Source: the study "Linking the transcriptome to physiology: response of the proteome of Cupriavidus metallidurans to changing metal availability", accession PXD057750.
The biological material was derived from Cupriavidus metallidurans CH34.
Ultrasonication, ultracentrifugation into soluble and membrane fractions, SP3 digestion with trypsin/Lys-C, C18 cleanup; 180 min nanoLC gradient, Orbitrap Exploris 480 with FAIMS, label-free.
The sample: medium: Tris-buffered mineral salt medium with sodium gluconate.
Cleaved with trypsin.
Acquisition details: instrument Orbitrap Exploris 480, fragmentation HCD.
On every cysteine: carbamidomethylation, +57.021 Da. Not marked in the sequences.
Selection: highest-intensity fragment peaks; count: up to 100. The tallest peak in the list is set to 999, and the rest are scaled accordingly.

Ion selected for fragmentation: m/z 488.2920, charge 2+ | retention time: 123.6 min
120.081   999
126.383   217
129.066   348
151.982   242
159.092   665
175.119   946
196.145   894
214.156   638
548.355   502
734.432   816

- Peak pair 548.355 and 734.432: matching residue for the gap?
  Gap 186.077: tryptophan (W), residue mass 186.079.

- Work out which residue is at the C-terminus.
  R (arginine).

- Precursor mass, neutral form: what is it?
  Subtract 1.00728 from the m/z and multiply the result by 2: 974.569 Da.

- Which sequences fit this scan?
  QIWFLLR
Confidence: confident, 98%
Close rivals: none close

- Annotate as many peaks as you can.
  immonium F 120.081; immonium W 159.092; y1 175.119; a2 214.156; y4 548.355; y5 734.432